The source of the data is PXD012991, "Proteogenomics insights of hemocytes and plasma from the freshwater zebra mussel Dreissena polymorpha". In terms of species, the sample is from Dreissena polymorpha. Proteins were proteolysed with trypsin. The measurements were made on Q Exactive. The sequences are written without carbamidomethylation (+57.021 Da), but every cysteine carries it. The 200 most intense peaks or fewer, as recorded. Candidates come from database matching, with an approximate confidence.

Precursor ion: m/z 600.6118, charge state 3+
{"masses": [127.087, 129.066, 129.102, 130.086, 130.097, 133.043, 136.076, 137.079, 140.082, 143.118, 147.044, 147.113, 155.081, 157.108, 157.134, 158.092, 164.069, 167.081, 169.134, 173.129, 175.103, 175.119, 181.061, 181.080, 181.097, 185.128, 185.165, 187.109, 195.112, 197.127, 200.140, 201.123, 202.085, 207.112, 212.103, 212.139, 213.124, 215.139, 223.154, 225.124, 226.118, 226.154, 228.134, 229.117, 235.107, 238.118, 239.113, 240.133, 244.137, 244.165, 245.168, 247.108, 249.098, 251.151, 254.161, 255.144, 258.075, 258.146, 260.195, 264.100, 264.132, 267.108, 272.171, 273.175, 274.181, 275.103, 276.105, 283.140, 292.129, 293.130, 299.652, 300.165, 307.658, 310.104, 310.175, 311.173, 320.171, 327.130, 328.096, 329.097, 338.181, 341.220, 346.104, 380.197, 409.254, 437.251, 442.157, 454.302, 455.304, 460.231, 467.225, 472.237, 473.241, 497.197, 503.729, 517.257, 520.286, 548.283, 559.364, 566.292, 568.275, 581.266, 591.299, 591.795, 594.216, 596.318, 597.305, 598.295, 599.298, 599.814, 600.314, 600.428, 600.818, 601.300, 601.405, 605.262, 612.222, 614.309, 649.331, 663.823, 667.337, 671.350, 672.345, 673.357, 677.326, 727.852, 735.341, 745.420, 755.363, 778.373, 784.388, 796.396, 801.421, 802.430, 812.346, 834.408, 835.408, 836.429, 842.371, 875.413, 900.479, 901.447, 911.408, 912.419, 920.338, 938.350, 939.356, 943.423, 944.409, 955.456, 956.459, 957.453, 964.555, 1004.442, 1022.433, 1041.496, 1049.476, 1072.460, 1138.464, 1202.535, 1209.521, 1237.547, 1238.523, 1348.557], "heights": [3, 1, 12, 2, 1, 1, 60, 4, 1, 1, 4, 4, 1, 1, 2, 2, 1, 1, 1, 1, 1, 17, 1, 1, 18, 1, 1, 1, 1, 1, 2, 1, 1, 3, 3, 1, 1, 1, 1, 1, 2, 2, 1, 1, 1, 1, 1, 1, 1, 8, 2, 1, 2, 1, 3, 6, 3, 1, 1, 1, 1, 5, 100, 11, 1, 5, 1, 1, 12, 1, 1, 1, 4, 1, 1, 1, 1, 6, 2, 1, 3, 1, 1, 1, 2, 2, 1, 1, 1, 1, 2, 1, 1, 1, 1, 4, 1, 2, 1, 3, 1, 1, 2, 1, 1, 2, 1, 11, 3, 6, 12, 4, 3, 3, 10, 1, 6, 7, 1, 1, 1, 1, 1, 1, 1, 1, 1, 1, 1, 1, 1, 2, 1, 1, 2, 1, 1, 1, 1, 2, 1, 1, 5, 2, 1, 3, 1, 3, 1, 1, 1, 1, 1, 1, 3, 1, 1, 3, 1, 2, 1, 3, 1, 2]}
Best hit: YQVSIHETEDPNDPR (confidence 0.99)
Modifications: none; Elemental formula: C76H114N22O29; Intensity explained: 55%; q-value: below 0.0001; From protein: Sodium/potassium-transporting ATPase subunit alpha (DPMN_079356, A0A9D3YSY5); Location: 496-510; Observed mass: 1798.814 Da; Residues whose order the peaks leave open: Y1-Q2, V3-I5, E9-D10, P11-D13
Peak identities:
175.119 → y1+
272.171 → y2+
598.295 → y5+
299.652 → y5++
842.371 → y7+
943.423 → y8+
1072.460 → y9+
1209.521 → y10+
605.262 → y10++
292.129 → b2+
1202.535 → b10+
157.108 → y1-H2O+
158.092 → y1-NH3+
254.161 → y2-H2O+
255.144 → y2-NH3+
581.266 → y5-NH3+
275.103 → b2-NH3+
264.132 → a2+
173.129 → int. SI-CO
187.109 → int. VS
200.140 → int. QV-CO
201.123 → int. SI
212.103 → int. PN
223.154 → int. IH-CO
228.134 → int. QV
239.113 → int. HE-CO
249.098 → int. HE-H2O
251.151 → int. IH
267.108 → int. HE
320.171 → int. SIH-H2O
327.130 → int. DPN
338.181 → int. SIH
437.251 → int. VSIH
442.157 → int. DPND
467.225 → int. SIHE
497.197 → int. HETE
136.076 → imm. Y
137.079 → imm. Y 13C
273.175 → y2+ 13C
274.181 → y2+ 13C2
276.105 → b2-NH3+ 13C
293.130 → b2+ 13C
599.298 → y5+ 13C